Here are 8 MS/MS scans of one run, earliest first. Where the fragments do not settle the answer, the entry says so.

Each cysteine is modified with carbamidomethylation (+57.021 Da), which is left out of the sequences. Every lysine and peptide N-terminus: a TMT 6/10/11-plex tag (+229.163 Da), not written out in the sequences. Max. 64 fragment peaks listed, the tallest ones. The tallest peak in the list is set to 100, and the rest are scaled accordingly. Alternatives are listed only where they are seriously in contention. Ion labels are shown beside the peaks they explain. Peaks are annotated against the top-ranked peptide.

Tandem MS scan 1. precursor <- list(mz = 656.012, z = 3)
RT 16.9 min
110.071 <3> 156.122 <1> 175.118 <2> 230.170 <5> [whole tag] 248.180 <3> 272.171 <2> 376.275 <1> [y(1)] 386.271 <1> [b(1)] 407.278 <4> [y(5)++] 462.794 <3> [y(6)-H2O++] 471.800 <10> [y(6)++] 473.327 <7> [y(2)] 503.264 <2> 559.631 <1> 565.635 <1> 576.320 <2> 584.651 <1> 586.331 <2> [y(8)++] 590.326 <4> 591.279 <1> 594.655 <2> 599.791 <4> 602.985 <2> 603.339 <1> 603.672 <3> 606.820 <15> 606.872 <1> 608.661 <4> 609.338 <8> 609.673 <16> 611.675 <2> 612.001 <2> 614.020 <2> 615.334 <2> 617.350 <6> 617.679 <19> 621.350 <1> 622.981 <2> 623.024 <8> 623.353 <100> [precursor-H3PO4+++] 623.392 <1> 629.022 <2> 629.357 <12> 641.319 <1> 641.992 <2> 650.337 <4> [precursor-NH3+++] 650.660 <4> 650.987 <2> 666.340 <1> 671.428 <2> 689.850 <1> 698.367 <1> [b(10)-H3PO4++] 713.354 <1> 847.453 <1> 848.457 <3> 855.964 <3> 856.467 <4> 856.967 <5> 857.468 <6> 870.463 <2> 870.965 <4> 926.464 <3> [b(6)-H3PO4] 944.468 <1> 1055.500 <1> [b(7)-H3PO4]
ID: RNQS[+79.9663]NDELARPK
Conf.: 95%
Theoretical neutral mass: 1965.0199 Da; Neutral mass: 1965.014 Da

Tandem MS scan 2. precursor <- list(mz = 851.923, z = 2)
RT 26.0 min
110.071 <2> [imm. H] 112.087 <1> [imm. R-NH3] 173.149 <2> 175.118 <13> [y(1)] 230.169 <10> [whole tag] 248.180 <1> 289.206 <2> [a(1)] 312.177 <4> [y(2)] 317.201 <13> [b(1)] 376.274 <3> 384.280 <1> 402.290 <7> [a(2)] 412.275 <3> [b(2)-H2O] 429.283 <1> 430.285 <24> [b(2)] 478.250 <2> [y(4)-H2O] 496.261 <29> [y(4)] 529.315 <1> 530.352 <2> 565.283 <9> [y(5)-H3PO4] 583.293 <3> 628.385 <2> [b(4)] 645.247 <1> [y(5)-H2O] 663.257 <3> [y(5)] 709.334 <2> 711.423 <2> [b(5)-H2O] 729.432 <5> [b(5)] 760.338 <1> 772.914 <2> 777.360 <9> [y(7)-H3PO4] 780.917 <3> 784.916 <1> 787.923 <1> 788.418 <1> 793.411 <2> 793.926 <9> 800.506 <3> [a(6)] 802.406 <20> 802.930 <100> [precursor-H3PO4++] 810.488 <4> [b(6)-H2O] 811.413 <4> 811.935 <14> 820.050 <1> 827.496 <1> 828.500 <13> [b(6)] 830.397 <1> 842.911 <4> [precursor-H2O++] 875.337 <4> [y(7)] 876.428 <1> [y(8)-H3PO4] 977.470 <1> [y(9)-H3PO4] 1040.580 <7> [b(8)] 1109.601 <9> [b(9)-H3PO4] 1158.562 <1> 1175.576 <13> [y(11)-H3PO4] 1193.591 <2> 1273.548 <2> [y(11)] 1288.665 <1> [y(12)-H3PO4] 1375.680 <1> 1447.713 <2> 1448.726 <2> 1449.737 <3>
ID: SLPTTVPDS[+79.9663]PSHR
Conf.: 98%
Theoretical neutral mass: 1701.8290 Da; Neutral mass: 1701.831 Da

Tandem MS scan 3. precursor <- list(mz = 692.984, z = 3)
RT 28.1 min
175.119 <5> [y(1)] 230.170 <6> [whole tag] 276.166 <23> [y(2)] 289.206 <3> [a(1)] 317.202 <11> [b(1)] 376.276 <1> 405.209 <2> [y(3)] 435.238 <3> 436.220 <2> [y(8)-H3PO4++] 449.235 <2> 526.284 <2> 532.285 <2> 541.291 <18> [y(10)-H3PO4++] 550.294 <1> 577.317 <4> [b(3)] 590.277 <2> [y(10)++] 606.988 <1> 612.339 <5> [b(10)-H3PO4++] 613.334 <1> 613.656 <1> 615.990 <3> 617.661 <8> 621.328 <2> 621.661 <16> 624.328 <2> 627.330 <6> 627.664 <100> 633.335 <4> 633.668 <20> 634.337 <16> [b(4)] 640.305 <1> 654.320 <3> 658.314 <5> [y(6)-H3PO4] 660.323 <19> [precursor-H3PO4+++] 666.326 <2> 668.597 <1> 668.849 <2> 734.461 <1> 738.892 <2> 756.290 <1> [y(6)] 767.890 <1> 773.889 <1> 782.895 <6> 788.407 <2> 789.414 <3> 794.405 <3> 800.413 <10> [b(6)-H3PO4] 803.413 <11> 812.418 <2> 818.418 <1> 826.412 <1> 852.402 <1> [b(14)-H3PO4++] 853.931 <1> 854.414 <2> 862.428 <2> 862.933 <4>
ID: SPYGPS[+79.9663]PLGRPSS[+79.9663]ETR
Conf.: 55%
Could also be: SPYGPS[+79.9663]PLGRPS[+79.9663]SETR - 45%
The fragments leave the site open.
Neutral mass: 2075.930 Da

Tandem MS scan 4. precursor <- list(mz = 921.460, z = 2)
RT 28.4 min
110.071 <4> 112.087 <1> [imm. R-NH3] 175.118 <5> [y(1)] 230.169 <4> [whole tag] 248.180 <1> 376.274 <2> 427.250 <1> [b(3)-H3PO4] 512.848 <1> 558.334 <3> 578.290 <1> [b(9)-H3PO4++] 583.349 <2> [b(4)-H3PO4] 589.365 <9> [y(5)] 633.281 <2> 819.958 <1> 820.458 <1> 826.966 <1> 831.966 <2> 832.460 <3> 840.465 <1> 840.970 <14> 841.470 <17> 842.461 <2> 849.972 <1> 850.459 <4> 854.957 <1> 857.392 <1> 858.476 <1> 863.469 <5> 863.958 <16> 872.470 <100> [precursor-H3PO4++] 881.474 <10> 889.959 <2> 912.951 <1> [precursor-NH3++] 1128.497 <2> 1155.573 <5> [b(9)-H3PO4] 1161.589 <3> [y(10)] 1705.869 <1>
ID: AGS[+79.9663]RPTVCDVITTR
Conf.: 90%
Theoretical neutral mass: 1840.9069 Da; Neutral mass: 1840.905 Da

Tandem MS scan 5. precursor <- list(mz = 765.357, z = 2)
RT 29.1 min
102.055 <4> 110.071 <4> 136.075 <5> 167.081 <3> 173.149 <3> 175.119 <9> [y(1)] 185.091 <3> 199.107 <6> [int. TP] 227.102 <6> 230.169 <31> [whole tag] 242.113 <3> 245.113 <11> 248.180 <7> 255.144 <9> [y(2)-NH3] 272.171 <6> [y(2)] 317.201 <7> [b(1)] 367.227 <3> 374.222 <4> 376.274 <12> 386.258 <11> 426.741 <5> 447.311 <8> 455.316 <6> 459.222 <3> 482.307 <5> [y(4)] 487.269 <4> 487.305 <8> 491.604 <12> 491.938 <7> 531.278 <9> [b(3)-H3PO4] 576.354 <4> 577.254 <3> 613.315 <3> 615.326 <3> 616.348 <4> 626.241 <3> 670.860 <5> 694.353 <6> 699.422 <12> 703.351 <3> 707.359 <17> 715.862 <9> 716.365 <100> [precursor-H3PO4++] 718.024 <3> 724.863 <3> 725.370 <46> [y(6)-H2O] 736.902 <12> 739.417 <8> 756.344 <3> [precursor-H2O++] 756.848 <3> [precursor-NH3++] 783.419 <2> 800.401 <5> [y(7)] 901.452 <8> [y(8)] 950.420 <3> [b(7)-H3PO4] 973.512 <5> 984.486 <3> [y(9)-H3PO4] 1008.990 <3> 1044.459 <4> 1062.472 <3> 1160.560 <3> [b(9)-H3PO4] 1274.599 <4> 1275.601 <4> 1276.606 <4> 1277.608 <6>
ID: SMT[+79.9663]TGCTPIPR
Conf.: 95%
Theoretical neutral mass: 1528.6982 Da; Neutral mass: 1528.699 Da

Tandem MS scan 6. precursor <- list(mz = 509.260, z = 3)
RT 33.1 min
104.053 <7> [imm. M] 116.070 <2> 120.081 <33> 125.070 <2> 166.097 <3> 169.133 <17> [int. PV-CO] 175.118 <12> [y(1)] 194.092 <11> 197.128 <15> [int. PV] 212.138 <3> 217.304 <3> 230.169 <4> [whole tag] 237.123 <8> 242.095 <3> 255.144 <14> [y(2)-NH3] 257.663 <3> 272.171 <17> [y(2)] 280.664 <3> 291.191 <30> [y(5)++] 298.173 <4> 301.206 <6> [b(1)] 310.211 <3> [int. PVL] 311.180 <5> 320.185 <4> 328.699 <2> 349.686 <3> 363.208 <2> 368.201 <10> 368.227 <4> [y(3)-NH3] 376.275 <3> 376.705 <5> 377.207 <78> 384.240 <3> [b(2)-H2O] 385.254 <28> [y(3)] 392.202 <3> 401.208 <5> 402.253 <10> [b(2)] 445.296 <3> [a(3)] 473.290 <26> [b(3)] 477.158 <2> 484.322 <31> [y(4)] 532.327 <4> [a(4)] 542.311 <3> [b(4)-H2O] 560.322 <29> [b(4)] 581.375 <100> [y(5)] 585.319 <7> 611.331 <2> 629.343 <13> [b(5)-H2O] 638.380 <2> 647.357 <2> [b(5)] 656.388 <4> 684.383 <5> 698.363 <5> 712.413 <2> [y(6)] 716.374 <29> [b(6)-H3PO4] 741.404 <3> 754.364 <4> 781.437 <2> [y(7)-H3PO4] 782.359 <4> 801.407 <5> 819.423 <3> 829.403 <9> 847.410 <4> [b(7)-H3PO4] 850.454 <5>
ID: ATASSS[+79.9663]MPVLPR
Conf.: 85%
Could also be: ATASS[+79.9663]SMPVLPR - 10%
The fragments leave the site open.
Theoretical neutral mass: 1524.7574 Da; Neutral mass: 1524.758 Da

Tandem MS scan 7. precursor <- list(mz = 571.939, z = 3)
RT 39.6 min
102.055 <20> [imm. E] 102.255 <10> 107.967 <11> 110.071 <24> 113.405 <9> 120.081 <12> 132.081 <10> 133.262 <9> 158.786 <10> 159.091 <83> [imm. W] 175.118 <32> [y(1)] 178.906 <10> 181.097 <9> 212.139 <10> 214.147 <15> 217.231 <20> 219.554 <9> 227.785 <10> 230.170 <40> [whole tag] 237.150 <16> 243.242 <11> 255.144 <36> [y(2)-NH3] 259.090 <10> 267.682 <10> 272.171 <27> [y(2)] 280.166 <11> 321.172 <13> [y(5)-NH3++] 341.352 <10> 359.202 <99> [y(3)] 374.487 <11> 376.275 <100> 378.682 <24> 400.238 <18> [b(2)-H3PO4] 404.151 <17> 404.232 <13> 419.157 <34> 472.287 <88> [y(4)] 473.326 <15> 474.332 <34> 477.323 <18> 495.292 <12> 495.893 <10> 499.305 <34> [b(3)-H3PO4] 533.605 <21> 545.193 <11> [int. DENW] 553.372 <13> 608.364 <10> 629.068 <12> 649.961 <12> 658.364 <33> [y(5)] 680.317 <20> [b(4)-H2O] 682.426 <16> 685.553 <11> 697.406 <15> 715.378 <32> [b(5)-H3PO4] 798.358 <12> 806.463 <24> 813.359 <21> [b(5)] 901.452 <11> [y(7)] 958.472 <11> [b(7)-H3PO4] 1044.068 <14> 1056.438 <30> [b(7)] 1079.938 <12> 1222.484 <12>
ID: TS[+79.9663]VTDENWLSPR
Conf.: 65%
Could also be: T[+79.9663]SVTDENWLSPR - 30%
The fragments leave the site open.
Neutral mass: 1712.795 Da

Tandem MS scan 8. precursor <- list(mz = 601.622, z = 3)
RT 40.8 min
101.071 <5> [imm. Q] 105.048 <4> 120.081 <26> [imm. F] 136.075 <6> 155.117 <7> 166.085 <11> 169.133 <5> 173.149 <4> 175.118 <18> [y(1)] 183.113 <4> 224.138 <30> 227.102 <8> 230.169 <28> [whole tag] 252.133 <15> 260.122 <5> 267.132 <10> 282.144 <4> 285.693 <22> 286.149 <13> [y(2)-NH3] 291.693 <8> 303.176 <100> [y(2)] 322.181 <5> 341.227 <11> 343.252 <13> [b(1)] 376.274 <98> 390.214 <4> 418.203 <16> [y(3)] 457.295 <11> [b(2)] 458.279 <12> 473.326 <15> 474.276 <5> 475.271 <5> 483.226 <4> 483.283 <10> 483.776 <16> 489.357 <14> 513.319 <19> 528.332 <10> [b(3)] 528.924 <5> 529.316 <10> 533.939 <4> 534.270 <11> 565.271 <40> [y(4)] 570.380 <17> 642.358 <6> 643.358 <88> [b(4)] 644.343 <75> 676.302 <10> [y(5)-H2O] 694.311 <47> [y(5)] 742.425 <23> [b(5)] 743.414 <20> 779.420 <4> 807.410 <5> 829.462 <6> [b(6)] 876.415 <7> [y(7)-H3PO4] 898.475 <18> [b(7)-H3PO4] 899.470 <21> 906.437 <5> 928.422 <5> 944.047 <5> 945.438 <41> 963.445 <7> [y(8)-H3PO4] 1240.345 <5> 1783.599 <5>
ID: INADVSS[+79.9663]LEFDQR
Conf.: 95%
Theoretical neutral mass: 1801.8450 Da; Neutral mass: 1801.844 Da

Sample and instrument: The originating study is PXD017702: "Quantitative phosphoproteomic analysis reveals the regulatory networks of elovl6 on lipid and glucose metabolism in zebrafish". The material is from Danio rerio. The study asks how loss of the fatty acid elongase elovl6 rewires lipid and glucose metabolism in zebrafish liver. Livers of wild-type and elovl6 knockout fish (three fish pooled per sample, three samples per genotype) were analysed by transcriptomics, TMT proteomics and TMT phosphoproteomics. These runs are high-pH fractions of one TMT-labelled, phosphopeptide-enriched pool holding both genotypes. Conditions of this sample: material: liver; extract: IMAC phosphopeptide enrichment; tmt mix: wild type and elovl6 knockout livers. Digestion enzyme: trypsin. Acquisition: HCD on Q Exactive Plus.